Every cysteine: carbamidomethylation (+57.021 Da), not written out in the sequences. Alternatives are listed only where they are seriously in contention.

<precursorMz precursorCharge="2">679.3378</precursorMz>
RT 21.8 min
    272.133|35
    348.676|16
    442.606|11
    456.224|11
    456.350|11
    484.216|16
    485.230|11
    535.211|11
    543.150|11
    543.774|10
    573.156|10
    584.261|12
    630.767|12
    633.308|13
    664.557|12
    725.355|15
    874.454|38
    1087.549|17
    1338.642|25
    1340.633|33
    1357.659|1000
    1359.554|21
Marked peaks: y5 (633.308), y8 +GLA (874.454), y10++ +PD (543.774), b2 +RD (272.133), b4 +PD (484.216), b7 +GLA (725.355), p (1357.659)
Proposed peptide: RDPDGLAAQVCR
Reliability: good, 90%
Monoisotopic mass: 1356.6568 Da; Precursor error: +3.1 ppm; Bond coverage: 3 of 11; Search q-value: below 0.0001; From protein: Acetyltransferase (CCNA_01389, A0A0H3C7T6); Position in protein: 258-269; Precursor neutral mass: 1356.661 Da; Order not shown by the fragments: R1-D2, P3-D4, G5-A7, A8-R12

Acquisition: The material is from Caulobacter vibrioides NA1000. Recorded for this sample: strain: NA1000; material: whole cells. For digestion, trypsin was used. Measurements were performed with timsTOF Pro as the instrument.